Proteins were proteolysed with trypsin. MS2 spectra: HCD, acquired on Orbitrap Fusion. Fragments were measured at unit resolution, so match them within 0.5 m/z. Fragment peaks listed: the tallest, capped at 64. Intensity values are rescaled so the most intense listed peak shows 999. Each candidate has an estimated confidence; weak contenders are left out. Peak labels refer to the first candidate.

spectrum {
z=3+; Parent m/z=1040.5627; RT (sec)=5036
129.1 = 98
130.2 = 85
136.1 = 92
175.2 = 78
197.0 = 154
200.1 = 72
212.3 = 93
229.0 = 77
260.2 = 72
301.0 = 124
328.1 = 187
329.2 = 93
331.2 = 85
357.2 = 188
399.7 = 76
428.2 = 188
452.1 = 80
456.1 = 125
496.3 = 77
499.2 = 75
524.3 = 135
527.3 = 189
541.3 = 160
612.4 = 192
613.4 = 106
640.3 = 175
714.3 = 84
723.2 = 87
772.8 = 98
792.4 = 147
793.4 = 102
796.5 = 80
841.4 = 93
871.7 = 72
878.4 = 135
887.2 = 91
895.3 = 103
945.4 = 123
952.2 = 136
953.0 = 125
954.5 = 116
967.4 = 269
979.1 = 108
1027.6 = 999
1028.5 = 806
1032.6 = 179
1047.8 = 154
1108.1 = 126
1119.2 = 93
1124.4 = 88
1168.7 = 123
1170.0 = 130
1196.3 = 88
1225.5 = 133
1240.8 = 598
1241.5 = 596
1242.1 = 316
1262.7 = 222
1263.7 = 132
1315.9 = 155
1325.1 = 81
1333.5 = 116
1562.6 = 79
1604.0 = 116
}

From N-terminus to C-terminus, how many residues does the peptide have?
It has 29 residues.

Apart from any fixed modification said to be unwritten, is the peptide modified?
Negative.

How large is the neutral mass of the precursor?
It comes to 3118.666 Da, via (m/z − 1.00728) × 3.

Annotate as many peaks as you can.
  175.2 y1 +R
  612.4 y5
  357.2 y6++ +T
  1262.7 y12
  979.1 y18++
  1027.6 y19++ +P
  1240.8 y23++
  197.0 b2 +VP
  328.1 b3 +M
  456.1 b4 +Q
  527.3 b5 +A
  640.3 b6 +L
  967.4 b9 +PMV
  1119.2 b21++
  1168.7 b22++ +V
  428.2 a4
  1263.7 y12 isotope

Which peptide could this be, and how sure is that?
VPMQALPMVVPPQEPDKPPANVATNLPIR
Reliability: very strong

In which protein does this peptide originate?
Ankyrin repeat domain-containing protein 17 (LOC108704484, A0A8J1M1Q9), residues 744 to 772 (other genes whose proteins hold it: 1).

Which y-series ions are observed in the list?
y1, y5, y6, y12, y18, y19 and y23.

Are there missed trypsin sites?
Count: 0.

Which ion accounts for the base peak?
For m/z 1027.6, the assignment is y19++: the last 19 residues (PPQEPDKPPANVATNLPIR), charge 2+.